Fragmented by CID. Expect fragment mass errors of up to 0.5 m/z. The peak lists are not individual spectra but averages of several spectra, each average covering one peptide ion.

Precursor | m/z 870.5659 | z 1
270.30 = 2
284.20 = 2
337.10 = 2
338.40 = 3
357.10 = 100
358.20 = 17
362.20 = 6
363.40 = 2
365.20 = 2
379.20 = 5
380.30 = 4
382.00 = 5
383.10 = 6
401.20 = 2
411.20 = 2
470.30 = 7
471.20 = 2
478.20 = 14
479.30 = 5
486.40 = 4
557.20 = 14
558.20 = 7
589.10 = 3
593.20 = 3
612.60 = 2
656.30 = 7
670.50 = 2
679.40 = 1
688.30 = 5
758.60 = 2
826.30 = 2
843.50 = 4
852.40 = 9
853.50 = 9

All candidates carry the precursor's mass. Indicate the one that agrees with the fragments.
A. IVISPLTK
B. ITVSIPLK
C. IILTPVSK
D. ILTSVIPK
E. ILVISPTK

Pick B, ITVSIPLK.

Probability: 0.99
Ions assigned: 357.10 -> y3; 358.20 -> y3 13C; 557.20 -> y5; 853.50 -> precursor-NH3; 852.40 -> precursor-H2O; 558.20 -> y5 13C; 383.10 -> b4-H2O